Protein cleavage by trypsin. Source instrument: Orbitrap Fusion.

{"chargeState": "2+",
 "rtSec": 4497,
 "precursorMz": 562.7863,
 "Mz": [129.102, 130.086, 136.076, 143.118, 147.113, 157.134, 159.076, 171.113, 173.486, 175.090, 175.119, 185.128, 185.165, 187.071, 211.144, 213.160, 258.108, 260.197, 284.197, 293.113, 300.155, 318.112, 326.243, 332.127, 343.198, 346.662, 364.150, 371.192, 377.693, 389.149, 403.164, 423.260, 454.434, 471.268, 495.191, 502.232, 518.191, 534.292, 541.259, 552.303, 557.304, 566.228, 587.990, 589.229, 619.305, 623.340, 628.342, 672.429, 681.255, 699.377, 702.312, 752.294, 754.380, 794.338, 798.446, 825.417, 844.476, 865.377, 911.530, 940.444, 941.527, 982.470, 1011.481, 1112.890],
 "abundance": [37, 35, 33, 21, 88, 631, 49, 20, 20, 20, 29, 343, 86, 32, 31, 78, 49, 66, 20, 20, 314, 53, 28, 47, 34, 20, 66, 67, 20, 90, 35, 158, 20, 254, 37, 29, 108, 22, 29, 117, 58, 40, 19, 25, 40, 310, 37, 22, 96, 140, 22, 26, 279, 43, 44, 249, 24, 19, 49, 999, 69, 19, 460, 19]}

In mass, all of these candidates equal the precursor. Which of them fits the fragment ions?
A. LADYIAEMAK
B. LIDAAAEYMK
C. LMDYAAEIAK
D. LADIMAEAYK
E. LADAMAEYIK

Final answer: E, LADAMAEYIK. Totals of matched b and y ions: 6 for A, 2 for B, 3 for C, 6 for D and 16 for E.

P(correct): 0.99
Fragment matches: {"y1-18": 129.10, "y1-17": 130.09, "imm. Y": 136.08, "y1": 147.11, "a2": 157.13, "internal AD-28": 159.08, "b2": 185.13, "internal AD": 187.07, "internal ADA": 258.11, "y2": 260.20, "internal EY": 293.11, "b3": 300.16, "internal DAM": 318.11, "internal MAE": 332.13, "a4": 343.20, "internal AEY": 364.15, "b4": 371.19, "y6^2": 377.69, "internal ADAM": 389.15, "internal AMAE": 403.16, "y3": 423.26, "internal MAEY": 495.19, "b5": 502.23, "y4-18": 534.29, "y4": 552.30, "y5": 623.34, "b7": 702.31, "y6": 754.38, "y7": 825.42, "b8": 865.38, "y8": 940.44, "y9": 1011.48}
Apparently also in the isolation window: LVLVAAPVADR (2+), giving y1 175.12, b2 213.16, b3 326.24, y5 557.30, y6 628.34, y7 699.38, y8 798.45, y9 911.53